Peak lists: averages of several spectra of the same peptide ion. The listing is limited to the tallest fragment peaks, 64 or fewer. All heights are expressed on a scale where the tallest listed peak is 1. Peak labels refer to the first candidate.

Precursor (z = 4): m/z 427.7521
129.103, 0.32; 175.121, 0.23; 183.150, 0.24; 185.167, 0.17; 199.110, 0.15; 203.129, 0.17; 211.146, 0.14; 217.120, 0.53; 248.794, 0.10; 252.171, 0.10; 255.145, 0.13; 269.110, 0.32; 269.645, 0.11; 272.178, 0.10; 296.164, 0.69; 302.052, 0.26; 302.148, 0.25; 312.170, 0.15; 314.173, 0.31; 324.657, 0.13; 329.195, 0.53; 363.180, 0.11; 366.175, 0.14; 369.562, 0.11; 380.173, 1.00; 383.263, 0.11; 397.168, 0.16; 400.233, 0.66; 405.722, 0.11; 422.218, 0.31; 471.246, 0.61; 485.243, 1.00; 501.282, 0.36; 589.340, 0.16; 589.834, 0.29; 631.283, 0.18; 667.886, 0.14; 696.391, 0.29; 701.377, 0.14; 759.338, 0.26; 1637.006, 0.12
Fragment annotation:
175.12	y_1 +R
272.18	y_2 +P
329.20	y_3 +G
400.23	y_4 +A
501.28	y_5 +T
314.17	b_3 +EAI
369.56	b_10 3+
255.15	y_2-NH3
312.17	y_3-NH3
296.16	b_3-H2O
Peptide call: EAIAQRKPLVTTAGPR (0.99)
Share of listed intensity explained: 29% | Bonds covered: 7 of 15 | From protein: Uncharacterized lipoprotein YdcL (ydcL, P64451) | Organism: Escherichia coli | Stretches of unproven order: E1-I3, A4-V10

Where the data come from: Sample: Escherichia coli. Fragmentation was carried out by HCD.